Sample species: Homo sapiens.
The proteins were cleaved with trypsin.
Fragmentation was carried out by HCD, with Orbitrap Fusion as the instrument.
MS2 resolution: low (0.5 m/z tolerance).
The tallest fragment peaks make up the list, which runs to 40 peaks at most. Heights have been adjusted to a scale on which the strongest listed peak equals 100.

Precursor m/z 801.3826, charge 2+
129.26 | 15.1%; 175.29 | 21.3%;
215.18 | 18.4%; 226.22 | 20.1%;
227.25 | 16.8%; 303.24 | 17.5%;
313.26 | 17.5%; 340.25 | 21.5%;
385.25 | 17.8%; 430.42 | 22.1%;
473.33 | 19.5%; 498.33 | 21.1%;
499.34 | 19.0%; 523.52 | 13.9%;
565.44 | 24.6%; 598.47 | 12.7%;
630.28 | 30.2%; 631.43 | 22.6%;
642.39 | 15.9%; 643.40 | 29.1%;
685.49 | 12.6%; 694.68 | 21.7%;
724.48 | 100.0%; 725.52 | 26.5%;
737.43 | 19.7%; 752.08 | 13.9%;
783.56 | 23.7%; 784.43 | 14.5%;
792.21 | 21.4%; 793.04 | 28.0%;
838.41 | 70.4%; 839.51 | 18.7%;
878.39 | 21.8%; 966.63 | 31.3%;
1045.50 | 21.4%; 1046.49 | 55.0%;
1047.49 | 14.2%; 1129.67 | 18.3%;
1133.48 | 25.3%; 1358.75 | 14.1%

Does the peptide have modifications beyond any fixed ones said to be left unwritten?
None to report.

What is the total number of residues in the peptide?
The peptide is 13 residues long.

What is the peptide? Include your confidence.
VDEEYKNPHTVDR [0.99]

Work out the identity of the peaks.
- y1, 175.29
- b2, 215.18
- b4, 473.33
- y9^2, 565.44
- y10^2, 630.28
- y11-H2O^2, 685.49
- y11^2, 694.68
- y6, 724.48
- y6 13C, 725.52
- y12^2, 752.08
- y7, 838.41
- y7 13C, 839.51
- b7, 878.39
- y8, 966.63
- y9, 1129.67

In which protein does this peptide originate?
Phosphorylase b kinase regulatory subunit alpha, liver isoform (PHKA2, P46019), residues 380 to 392.

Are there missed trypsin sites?
1, located after K6.

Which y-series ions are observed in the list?
y1, y6, y7, y8, y9, y10, y11 and y12.